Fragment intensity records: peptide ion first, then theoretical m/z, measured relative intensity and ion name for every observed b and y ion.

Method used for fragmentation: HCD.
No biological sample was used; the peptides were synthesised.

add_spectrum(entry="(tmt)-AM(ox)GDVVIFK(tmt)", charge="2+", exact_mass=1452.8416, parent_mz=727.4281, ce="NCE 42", ms2=[(523.344, 100, "y2"), (376.276, 76, "y1"), (636.428, 62, "y3"), (301.207, 60, "b1"), (735.497, 30, "y4"), (620.291, 24, "b4"), (834.565, 24, "y5"), (1006.613, 17, "y7"), (719.360, 14, "b5"), (818.428, 10, "b6"), (448.243, 6, "b2"), (949.592, 6, "y6"), (931.512, 5, "b7")])

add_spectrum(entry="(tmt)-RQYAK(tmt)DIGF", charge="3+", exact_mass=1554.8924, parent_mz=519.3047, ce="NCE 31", ms2=[(610.861, 100, "b6^2"), (166.086, 71, "y1"), (223.108, 57, "y2"), (667.403, 29, "b7^2"), (695.914, 29, "b8^2"), (808.477, 29, "y5"), (193.639, 14, "b1^2"), (257.669, 14, "b2^2"), (879.514, 14, "y6")])

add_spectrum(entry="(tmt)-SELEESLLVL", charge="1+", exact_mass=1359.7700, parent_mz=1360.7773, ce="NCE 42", ms2=[(446.245, 100, "b2"), (688.371, 57, "b4"), (817.414, 54, "b5"), (559.329, 40, "b3"), (904.446, 40, "b6"), (317.202, 31, "b1"), (1017.530, 4, "b7"), (231.170, 2, "y2")])

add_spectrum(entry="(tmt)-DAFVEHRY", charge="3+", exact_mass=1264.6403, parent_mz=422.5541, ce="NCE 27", ms2=[(563.303, 100, "b3"), (604.284, 69, "y4"), (416.234, 54, "b2"), (475.241, 46, "y3"), (662.371, 22, "b4"), (703.352, 20, "y5"), (238.124, 8, "y3^2"), (345.197, 8, "b1"), (338.182, 7, "y2"), (791.414, 7, "b5"), (352.180, 5, "y5^2"), (302.646, 3, "y4^2"), (461.233, 1, "y7^2")])

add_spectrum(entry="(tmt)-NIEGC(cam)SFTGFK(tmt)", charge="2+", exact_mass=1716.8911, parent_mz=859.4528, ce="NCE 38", ms2=[(344.213, 100, "b1"), (376.276, 48, "y1"), (586.340, 38, "b3"), (457.297, 35, "b2"), (580.366, 34, "y3"), (681.413, 25, "y4"), (523.344, 16, "y2"), (1132.566, 14, "y8"), (803.392, 13, "b5"), (890.424, 12, "b6"), (643.361, 11, "b4"), (915.514, 11, "y6"), (828.482, 10, "y5"), (1261.608, 8, "y9"), (1037.492, 7, "b7"), (1138.540, 6, "b8"), (1195.562, 5, "b9"), (1075.544, 4, "y7"), (1342.630, 3, "b10"), (1374.693, 3, "y10")])

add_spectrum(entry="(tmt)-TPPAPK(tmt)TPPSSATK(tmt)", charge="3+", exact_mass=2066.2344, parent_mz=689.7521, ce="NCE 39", ms2=[(331.218, 100, "b1"), (869.019, 45, "y13^2"), (916.530, 44, "y7"), (736.448, 38, "y10^2"), (458.769, 34, "y7^2"), (576.363, 28, "b7^2"), (376.276, 18, "y1"), (525.839, 18, "b6^2"), (819.477, 18, "y6"), (820.493, 17, "y12^2"), (596.361, 14, "b4"), (477.323, 13, "y2"), (635.393, 9, "y4"), (722.425, 9, "y5"), (771.966, 9, "y11^2"), (410.242, 8, "y6^2"), (548.361, 7, "y3"), (1017.578, 7, "y8"), (1151.719, 2, "b7"), (428.271, 1, "b2"), (687.922, 1, "y9^2"), (795.966, 1, "b12^2"), (846.490, 1, "b13^2"), (1050.671, 1, "b6")])

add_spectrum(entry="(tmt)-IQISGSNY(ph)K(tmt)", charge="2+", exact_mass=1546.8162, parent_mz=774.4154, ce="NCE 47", ms2=[(471.313, 100, "b2"), (343.254, 90, "b1"), (376.276, 42, "y1"), (584.397, 16, "b3"), (671.429, 9, "b4"), (619.305, 7, "y2"), (728.450, 5, "b5"), (815.482, 5, "b6"), (877.402, 5, "y5"), (733.348, 3, "y3"), (820.380, 3, "y4"), (929.525, 3, "b7"), (964.434, 3, "y6")])

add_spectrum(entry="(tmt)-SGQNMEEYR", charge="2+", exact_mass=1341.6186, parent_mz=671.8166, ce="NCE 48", ms2=[(175.119, 100, "y1"), (616.325, 59, "b4"), (338.182, 48, "y2"), (502.282, 26, "b3"), (317.202, 13, "b1"), (374.224, 12, "b2"), (747.366, 12, "b5"), (876.408, 9, "b6"), (467.225, 8, "y3"), (727.308, 4, "y5"), (841.351, 3, "y6"), (1005.451, 3, "b7")])

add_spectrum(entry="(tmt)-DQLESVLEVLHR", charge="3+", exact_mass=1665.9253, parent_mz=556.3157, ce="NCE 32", ms2=[(653.373, 100, "y5"), (766.457, 93, "y6"), (802.414, 68, "b5"), (524.330, 56, "y4"), (586.340, 48, "b3"), (901.483, 47, "b6"), (473.256, 46, "b2"), (715.382, 41, "b4"), (425.262, 36, "y3"), (383.732, 25, "y6^2"), (952.557, 22, "y8"), (312.178, 21, "y2"), (175.119, 20, "y1"), (865.525, 12, "y7"), (1014.567, 7, "b7"), (1143.609, 7, "b8"), (262.669, 6, "y4^2"), (327.190, 6, "y5^2"), (476.782, 6, "y8^2"), (433.266, 5, "y7^2"), (1081.600, 4, "y9"), (345.197, 3, "b1"), (213.135, 2, "y3^2"), (541.304, 2, "y9^2"), (156.593, 1, "y2^2"), (746.914, 1, "b11^2"), (1242.678, 1, "b9"), (1355.762, 1, "b10")])

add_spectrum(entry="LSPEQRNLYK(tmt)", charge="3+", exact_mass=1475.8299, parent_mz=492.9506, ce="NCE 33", ms2=[(638.864, 100, "y8^2"), (590.338, 41, "y7^2"), (525.817, 36, "y6^2"), (376.276, 19, "y1"), (682.380, 17, "y9^2"), (539.339, 14, "y2"), (201.123, 11, "b2"), (461.787, 3, "y5^2"), (413.214, 2, "b7^2"), (766.466, 1, "y4")])

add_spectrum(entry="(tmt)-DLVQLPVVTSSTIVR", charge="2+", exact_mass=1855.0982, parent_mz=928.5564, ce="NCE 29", ms2=[(1058.620, 100, "y10"), (798.492, 84, "b5"), (685.408, 54, "b4"), (557.350, 44, "b3"), (1299.763, 38, "y12"), (458.281, 28, "b2"), (345.197, 25, "b1"), (1171.704, 25, "y11"), (1398.832, 20, "y13"), (1511.916, 15, "y14"), (175.119, 12, "y1"), (1093.682, 9, "b8"), (763.431, 8, "y7"), (994.613, 8, "b7"), (862.499, 6, "y8"), (1681.994, 5, "b14"), (274.187, 2, "y2"), (662.383, 2, "y6"), (1194.729, 2, "b9"), (387.271, 1, "y3")])

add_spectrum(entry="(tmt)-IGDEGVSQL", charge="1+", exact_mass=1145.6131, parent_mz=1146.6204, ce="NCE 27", ms2=[(800.435, 100, "b6"), (515.303, 93, "b3"), (1015.526, 63, "b8"), (644.345, 50, "b4"), (887.467, 47, "b7"), (343.254, 37, "b1"), (701.367, 32, "b5"), (400.276, 9, "b2"), (804.373, 7, "y8"), (347.193, 4, "y3")])

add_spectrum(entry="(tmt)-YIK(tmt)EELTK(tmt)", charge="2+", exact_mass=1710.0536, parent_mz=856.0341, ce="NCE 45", ms2=[(393.234, 100, "b1"), (376.276, 74, "y1"), (506.318, 43, "b2"), (863.576, 26, "b3"), (992.618, 21, "b4"), (477.323, 19, "y2"), (719.450, 16, "y4"), (848.493, 15, "y5"), (590.407, 14, "y3"), (1121.661, 14, "b5")])

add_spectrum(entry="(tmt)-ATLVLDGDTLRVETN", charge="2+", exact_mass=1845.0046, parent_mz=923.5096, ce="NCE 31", ms2=[(842.518, 100, "b6"), (1004.501, 68, "y9"), (614.407, 61, "b4"), (832.452, 48, "y7"), (301.207, 43, "b1"), (515.339, 43, "b3"), (1014.567, 43, "b8"), (806.959, 41, "b13^2"), (857.483, 39, "b14^2"), (402.255, 30, "b2"), (727.492, 25, "b5"), (692.904, 20, "b11^2"), (1119.528, 14, "y10"), (1232.612, 14, "y11"), (1331.680, 11, "y12"), (1545.812, 9, "y14"), (234.108, 7, "y2"), (742.438, 7, "b12^2"), (133.061, 5, "y1"), (731.405, 5, "y6"), (1115.615, 5, "b9")])